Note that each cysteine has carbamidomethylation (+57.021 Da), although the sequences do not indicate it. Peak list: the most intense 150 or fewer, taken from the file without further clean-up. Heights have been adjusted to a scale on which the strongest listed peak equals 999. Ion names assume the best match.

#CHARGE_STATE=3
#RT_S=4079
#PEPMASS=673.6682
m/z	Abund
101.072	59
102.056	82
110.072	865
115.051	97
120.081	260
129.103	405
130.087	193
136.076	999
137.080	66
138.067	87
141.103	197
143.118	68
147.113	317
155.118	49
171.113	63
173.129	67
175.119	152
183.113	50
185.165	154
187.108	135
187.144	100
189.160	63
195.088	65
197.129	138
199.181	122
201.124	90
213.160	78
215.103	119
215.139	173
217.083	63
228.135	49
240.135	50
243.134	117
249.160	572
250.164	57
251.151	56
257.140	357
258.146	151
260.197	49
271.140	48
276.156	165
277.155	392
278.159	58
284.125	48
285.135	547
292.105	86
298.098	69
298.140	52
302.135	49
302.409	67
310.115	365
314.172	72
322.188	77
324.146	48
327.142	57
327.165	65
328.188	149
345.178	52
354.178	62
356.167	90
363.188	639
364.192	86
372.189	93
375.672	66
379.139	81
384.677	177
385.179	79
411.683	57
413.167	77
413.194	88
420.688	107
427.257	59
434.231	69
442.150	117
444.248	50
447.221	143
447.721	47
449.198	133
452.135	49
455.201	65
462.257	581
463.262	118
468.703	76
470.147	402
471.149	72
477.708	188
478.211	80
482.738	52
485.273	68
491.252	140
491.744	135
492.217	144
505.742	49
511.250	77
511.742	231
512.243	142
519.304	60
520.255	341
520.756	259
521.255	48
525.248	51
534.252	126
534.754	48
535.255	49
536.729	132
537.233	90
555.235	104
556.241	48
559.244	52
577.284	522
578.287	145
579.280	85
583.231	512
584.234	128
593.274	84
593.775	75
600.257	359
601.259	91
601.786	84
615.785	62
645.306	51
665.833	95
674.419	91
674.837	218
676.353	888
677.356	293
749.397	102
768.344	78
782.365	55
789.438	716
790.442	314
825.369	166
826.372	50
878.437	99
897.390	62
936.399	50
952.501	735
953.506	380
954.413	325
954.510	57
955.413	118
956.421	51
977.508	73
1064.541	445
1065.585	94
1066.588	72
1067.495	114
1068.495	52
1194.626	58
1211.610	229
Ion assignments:
136.076 imm(Y)
676.353 y6
110.072 imm(H)
952.501 y8
789.438 y7
363.188 y3
462.257 y4
249.160 int. IY-CO
577.284 y5
583.231 b5
129.103 y1-H2O
470.147 b4
277.155 int. IY
953.506 y8 13C
310.115 b3
954.413 b7
147.113 y1
790.442 y7 13C
677.356 y6 13C
130.087 y1-NH3
477.708 b7^2
215.139 int. EI-CO
825.369 b6
276.156 y2
185.165 int. LV-CO
258.146 y2-H2O
328.188 int. LVD
578.287 y5 13C
491.252 int. YLVD
187.108 int. VS
584.234 b5 13C
534.252 b8^2
215.103 int. VD
463.262 y4 13C
955.413 b7 13C
243.134 int. EI
442.150 a4
1067.495 b8
555.235 a5
1065.585 y9
372.189 int. K(gg)E
292.105 b3-H2O
364.192 y3 13C
102.056 imm(E)
478.211 b7^2 13C
213.160 int. LV
468.703 b7-H2O^2
1066.588 y9 13C
314.172 int. VDV
471.149 b4 13C
298.098 int. HC
485.273 int. LK(gg)E
137.080 imm(Y) 13C
195.088 int. GH
217.083 int. SE
615.785 b9^2
354.178 int. K(gg)E-H2O
427.257 int. LVDV
278.159 int. IY 13C
1194.626 y10
250.164 int. IY-CO 13C
954.510 y8 13C2
345.178 y3-H2O
1068.495 b8 13C
645.306 int. CLK(gg)E
525.248 b8-H2O^2
956.421 b7 13C2
826.372 b6 13C
444.248 y4-H2O
936.399 b7-H2O
535.255 b8^2 13C2
302.135 int. DVS
452.135 b4-H2O
556.241 a5 13C
284.125 int. DVS-H2O
534.754 b8^2 13C
Top hit: DGHCLK(gg)EIYLVDVSEK
Chance of being right: 99%
PTMs: a diglycine remnant of ubiquitin on K6
Share of listed intensity explained: 64%
Backbone bonds with an ion: 13 of 15
Protein: Protein mono-ADP-ribosyltransferase PARP14 (PARP14, Q460N5)
Location: 950-965

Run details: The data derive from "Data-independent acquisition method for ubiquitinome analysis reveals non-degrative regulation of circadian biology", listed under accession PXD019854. Sample organism: Homo sapiens. Sample conditions: strain: U2OS; material: cells; treatment: MG132 (proteasome inhibitor); dose: 10 µM; time: 4 h; medium: DMEM with 10% fetal bovine serum; extract: diGly (K-ε-GG) antibody enrichment; fraction: pool P2. For digestion, trypsin was used. Data were collected with HCD fragmentation on Q Exactive.